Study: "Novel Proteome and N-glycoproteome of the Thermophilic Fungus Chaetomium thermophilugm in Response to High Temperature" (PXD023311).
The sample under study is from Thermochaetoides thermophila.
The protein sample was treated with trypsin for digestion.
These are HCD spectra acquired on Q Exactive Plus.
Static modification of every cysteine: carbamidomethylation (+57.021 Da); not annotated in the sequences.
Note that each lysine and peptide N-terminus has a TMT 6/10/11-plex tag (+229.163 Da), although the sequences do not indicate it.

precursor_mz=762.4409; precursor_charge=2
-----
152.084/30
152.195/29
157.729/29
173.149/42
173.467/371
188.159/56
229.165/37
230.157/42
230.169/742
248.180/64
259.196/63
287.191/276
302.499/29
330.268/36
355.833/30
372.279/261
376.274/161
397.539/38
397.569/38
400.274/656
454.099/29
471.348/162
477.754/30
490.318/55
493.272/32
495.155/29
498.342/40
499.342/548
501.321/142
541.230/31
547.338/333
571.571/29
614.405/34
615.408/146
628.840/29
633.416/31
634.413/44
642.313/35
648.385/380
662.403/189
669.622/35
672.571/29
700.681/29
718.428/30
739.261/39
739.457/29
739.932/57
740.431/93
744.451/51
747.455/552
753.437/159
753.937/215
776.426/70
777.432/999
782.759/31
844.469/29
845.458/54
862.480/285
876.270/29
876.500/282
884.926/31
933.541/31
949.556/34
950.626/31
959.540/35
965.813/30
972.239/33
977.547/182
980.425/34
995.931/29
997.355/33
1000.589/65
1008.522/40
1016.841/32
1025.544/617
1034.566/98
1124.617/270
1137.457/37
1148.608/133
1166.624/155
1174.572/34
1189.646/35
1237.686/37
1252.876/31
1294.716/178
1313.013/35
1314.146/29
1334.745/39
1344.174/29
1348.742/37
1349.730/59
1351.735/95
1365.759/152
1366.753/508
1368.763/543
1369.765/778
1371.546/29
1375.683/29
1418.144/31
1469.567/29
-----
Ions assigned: 376.274 = y1, 490.318 = y2, 547.338 = y3, 648.385 = y4, 747.455 = y5, 862.480 = y6, 1025.544 = y7, 1124.617 = y8, 1237.686 = y9, 287.191 = b1, 400.274 = b2, 499.342 = b3, 662.403 = b4, 777.432 = b5, 876.500 = b6, 977.547 = b7, 1034.566 = b8, 1148.608 = b9, 844.469 = y6-H2O, 845.458 = y6-NH3, 1008.522 = y7-NH3, 959.540 = b7-H2O, 259.196 = a1, 372.279 = a2, 471.348 = a3, 634.413 = a4, 949.556 = a7, 753.437 = prec-H2O++, 753.937 = prec-NH3++, 230.169 = whole tag
Best match: GLVYDVTGNK (very strong)
Modified residues: only the fixed ones | Precursor error: -5.8 ppm | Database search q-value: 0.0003 | Order not fixed by the main ion series: none